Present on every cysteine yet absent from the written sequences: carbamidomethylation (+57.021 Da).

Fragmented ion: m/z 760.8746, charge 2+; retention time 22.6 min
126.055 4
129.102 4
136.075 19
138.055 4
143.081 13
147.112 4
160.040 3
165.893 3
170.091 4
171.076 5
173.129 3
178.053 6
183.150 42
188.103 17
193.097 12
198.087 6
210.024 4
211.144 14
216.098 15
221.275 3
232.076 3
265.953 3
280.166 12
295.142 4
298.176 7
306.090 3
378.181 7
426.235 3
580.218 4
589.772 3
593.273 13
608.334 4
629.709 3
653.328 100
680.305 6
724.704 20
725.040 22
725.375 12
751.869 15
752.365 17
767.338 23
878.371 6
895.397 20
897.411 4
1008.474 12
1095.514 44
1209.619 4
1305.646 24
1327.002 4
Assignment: NTPISIQSSSQCAK
P(correct): 0.99
Lower-ranked matches: none
Chemical formula: C61H105N19O24S | Precursor mass error: +3.0 ppm | Matched intensity: 72% | Bond coverage: 9 of 13 | Observed mass: 1519.735 Da | Residues the ladder does not order: N1-T2, P3-I4, S10-Q11, C12-A13
Assigned peaks: y12 2+ 653.328, y10 1095.514, internal PI-CO 183.150, y12 1305.646, y7 767.338, y8 895.397, precursor-NH3 2+ 752.365, a2 188.103, precursor-H2O 2+ 751.869, b2 216.098, internal PI 211.144, y5 593.273, y9 1008.474, internal PIS-H2O 280.166, y3 378.181, internal PIS 298.176, y8-NH3 878.371, y6 680.305, b2-H2O 198.087, y1 147.112, b6-H2O 608.334, y1-H2O 129.102, b3-H2O 295.142, b4 426.235, internal CA 232.076

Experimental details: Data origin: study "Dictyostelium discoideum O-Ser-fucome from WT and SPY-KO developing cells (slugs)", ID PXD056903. The sample was taken from Dictyostelium discoideum. Sample details: strain: AX3; genotype: wild type; treatment: immunoprecipitation with anti-O-Ser-fucose antibody; extract: anti-FOS immunoprecipitate. The protein sample was treated with trypsin for digestion. Spectra were recorded on Q Exactive Plus using HCD fragmentation.